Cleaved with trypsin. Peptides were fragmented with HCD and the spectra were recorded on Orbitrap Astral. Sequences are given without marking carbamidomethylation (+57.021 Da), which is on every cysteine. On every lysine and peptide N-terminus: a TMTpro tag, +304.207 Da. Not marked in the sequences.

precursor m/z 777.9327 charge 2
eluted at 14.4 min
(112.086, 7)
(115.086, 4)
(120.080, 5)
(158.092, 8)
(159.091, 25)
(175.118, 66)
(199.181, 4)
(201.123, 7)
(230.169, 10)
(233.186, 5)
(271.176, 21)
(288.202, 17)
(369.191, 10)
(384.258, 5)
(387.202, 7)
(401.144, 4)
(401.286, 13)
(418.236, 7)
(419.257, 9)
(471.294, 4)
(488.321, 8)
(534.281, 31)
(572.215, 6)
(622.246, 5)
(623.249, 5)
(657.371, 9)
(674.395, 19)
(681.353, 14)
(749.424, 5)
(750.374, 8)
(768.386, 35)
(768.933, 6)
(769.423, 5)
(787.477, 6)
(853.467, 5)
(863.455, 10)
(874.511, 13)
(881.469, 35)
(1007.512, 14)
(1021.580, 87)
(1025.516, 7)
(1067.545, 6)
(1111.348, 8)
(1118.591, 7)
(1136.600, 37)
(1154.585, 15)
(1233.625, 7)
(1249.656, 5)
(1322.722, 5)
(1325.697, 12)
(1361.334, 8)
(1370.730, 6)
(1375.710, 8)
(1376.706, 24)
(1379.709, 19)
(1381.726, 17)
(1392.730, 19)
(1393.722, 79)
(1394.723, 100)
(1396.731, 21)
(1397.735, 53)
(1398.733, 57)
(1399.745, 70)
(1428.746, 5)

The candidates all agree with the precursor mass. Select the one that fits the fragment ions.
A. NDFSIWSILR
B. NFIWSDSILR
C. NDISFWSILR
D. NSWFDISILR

Answer A: NDFSIWSILR.

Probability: 99%
Fragment assignments: 1021.580 is y8; 175.118 is y1; 1136.600 is y9; 881.469 is b5; 768.386 is b4; 534.281 is b2; 159.091 is Imm-W; 271.176 is y2-NH3; 674.395 is y5; 288.202 is y2; 1154.585 is b7; 681.353 is b3; 401.286 is y3; 874.511 is y7; 369.191 is internal SIW-H2O; 863.455 is b5-H2O; 657.371 is y5-NH3; 419.257 is b1; 158.092 is y1-NH3; 488.321 is y4; 750.374 is b4-H2O; 1118.591 is y9-H2O; 112.086 is Imm-R-NH3; 201.123 is internal SI; 387.202 is internal SIW; 787.477 is y6; 768.933 is precursor-H2O^2; 1067.545 is b6; 120.080 is Imm-F; 384.258 is y3-NH3; 853.467 is a5; 1249.656 is b8-H2O; 769.423 is precursor-NH3^2; 471.294 is y4-NH3